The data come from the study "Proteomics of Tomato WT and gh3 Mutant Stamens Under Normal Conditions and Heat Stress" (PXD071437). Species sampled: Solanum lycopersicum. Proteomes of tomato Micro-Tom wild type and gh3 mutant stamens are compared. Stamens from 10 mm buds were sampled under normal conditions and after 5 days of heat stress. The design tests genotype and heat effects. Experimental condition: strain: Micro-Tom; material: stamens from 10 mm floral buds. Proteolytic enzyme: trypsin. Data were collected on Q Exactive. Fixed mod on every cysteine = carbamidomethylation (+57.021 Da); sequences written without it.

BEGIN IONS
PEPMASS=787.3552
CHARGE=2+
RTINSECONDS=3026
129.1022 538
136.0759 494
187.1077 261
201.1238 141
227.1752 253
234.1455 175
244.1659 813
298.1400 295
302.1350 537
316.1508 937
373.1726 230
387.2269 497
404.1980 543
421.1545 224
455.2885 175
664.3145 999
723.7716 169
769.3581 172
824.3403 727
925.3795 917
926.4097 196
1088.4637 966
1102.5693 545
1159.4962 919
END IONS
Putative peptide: ISDVAYTCPYCPK (prob. 0.99)
Modified residues: only the fixed ones
Monoisotopic mass: 1572.6953 Da
Mass error: +0.4 ppm
Explained intensity: 79%
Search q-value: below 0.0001
Organism: Solanum lycopersicum
Precursor neutral mass: 1572.696 Da
Peak labels: 664.3145: y5; 1088.4637: y8; 316.1508: b3; 1159.4962: y9; 925.3795: y7; 244.1659: y2; 824.3403: y6; 404.1980: y3; 129.1022: y1-18; 302.1350: int(SDV); 136.0759: immonium Y; 298.1400: b3-18; 373.1726: int(SDVA); 421.1545: int(CPY); 201.1238: b2